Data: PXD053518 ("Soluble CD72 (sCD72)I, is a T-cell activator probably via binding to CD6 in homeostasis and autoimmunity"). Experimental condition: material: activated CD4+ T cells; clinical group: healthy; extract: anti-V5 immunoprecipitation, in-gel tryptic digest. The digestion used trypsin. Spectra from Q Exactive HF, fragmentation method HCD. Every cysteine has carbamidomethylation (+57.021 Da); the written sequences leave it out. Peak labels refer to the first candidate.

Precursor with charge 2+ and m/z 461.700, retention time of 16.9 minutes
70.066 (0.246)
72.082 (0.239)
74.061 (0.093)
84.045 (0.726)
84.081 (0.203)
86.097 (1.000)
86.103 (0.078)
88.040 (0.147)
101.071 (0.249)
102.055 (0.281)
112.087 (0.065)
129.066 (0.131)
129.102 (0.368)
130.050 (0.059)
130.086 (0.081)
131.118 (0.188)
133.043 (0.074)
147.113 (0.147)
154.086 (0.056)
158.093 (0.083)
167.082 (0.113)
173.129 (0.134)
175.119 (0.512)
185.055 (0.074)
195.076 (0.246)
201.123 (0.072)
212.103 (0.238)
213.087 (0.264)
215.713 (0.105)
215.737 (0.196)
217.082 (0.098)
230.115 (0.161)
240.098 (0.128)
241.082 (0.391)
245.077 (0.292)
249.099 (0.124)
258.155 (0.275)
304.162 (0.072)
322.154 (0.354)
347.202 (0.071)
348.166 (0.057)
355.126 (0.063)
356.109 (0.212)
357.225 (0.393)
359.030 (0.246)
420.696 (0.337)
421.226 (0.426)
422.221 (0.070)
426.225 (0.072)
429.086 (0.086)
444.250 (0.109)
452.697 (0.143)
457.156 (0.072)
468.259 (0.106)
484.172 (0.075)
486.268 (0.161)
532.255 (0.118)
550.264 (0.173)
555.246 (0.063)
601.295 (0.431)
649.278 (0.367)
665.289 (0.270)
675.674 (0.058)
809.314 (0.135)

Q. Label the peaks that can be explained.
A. 84.045 = imm(E-H2O), 175.119 = y1, 601.295 = y5-CH4SO, 421.226 = y3, 357.225 = y3-CH4SO, 241.082 = b2-NH3, 322.154 = y2, 102.055 = imm(E), 258.155 = y2-CH4SO, 665.289 = y5, 101.071 = a1, 72.082 = imm(V), 356.109 = b3-NH3, 550.264 = y4, 230.115 = a2, 486.268 = y4-CH4SO, 88.040 = imm(D), 452.697 = parent-H2O^2+, 240.098 = b2-H2O, 532.255 = y4-H2O, 158.093 = y1-NH3, 484.172 = b4-H2O, 112.087 = imm(R-NH3), 355.126 = b3-H2O

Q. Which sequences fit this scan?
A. QEDEVM[Oxidation]R [99%]

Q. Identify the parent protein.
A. Actin-related protein 2/3 complex subunit 3 (ARPC3, O15145), residues 124 to 130.

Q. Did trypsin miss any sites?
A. Missed sites: 0.

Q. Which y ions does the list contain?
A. y1, y2, y3, y4 and y5.

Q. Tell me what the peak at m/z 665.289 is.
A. The signal at m/z 665.289 is annotated y5: the last 5 residues (DEVMR), charge 1+.